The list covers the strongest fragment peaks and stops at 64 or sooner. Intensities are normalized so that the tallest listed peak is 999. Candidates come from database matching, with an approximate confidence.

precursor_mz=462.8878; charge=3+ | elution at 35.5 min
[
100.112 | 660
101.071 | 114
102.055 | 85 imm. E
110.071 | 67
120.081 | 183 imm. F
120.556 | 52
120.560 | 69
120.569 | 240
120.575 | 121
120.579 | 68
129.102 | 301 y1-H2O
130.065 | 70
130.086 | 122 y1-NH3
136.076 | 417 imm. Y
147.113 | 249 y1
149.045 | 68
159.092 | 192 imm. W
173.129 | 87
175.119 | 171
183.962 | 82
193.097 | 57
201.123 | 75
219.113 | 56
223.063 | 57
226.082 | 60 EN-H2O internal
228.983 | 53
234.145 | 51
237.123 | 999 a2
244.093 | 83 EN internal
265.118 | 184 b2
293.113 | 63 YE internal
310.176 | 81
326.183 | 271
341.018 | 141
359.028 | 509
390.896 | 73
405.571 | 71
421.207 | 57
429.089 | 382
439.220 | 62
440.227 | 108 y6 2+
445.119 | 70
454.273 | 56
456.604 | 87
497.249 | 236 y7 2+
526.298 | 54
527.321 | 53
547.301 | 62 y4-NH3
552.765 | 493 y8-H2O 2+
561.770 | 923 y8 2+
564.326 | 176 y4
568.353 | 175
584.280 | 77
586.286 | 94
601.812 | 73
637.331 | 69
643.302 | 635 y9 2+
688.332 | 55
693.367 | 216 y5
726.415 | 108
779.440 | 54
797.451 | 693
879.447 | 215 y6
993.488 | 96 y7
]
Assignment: TYENWENRFK - 99%
PTMs: none
Formula: C63H87N17O19
Calculated monoisotopic mass: 1385.6364 Da
Share of listed intensity explained: 52%
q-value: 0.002
From protein: Condensin complex subunit 1 (dpy-28, Q9U2M1)
Location: 99-108
Residues whose order the peaks leave open: N7-F9

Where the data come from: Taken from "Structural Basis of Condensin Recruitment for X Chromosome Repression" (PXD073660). The sample derives from Caenorhabditis elegans. Sample details: treatment: BS3 cross-linking; dose: 0.5 mM BS3; extract: in-gel trypsin digest of cross-linked bands. Proteins were digested with trypsin. Acquisition was done on Orbitrap Ascend.